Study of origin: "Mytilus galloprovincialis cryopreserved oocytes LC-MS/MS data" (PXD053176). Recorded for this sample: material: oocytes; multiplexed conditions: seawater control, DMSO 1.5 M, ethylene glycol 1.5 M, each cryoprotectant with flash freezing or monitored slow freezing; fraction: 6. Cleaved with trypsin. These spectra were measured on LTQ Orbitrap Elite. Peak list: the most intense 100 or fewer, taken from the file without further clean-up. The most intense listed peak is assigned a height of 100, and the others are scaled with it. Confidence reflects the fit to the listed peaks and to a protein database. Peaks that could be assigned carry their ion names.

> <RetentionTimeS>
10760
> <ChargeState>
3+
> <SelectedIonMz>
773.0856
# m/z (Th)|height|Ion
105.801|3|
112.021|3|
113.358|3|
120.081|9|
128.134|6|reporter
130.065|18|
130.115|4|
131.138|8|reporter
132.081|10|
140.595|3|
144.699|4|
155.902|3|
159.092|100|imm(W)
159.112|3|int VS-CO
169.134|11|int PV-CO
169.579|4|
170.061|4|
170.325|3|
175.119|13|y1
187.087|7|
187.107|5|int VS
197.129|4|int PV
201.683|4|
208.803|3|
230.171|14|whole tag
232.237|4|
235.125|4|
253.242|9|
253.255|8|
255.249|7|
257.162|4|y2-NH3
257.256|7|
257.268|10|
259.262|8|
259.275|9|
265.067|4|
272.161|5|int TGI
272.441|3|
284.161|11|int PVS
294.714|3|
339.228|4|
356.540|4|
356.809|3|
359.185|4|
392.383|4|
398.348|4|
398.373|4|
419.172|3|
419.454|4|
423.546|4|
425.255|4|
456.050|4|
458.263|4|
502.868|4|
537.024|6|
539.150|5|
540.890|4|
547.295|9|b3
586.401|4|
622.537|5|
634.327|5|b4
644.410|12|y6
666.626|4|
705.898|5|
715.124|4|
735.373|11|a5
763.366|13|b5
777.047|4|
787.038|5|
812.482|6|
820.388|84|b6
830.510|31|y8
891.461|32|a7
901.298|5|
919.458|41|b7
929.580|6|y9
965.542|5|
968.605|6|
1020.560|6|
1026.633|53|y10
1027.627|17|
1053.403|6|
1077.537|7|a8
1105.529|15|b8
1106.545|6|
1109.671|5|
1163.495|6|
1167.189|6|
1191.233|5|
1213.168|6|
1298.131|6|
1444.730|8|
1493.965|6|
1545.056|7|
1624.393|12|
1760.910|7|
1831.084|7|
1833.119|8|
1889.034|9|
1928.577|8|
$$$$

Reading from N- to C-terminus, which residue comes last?
Arginine, symbol R.

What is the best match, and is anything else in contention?
#1 [TMT6plex]-STESEGVWWPVSVTGIVVR - 0.99

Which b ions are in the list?
b3, b4, b5, b6, b7 and b8.